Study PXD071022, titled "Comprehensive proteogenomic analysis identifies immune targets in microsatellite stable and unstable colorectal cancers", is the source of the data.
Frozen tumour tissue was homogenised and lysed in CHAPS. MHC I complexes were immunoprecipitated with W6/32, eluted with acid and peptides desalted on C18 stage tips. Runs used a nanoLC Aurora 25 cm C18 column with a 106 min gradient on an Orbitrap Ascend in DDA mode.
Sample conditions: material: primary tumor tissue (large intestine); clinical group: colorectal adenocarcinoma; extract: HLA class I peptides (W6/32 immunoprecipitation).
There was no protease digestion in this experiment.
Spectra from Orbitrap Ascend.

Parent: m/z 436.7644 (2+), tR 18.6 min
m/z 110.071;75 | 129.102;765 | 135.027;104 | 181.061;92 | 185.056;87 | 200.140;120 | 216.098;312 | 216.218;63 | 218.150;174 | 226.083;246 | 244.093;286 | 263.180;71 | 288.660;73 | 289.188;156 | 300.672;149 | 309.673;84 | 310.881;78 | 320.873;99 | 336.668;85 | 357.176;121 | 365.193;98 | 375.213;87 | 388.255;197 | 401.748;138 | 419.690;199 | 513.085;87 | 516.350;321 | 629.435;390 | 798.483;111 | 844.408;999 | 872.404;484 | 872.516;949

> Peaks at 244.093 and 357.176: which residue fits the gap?
Spacing 113.083 -> leucine or isoleucine (L/I), residue mass 113.084.

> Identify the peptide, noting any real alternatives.
  NEIKVAKA, 99%

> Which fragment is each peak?
218.15 [y2], 289.19 [y3], 388.26 [y4], 516.35 [y5], 629.44 [y6], 244.09 [b2], 357.18 [b3], 200.14 [y2-18], 226.08 [b2-18], 216.10 [a2], 872.52 [precursor]

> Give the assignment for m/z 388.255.
The peak at m/z 388.255 comes from y4, that is, the last 4 residues (VAKA), charge 1+.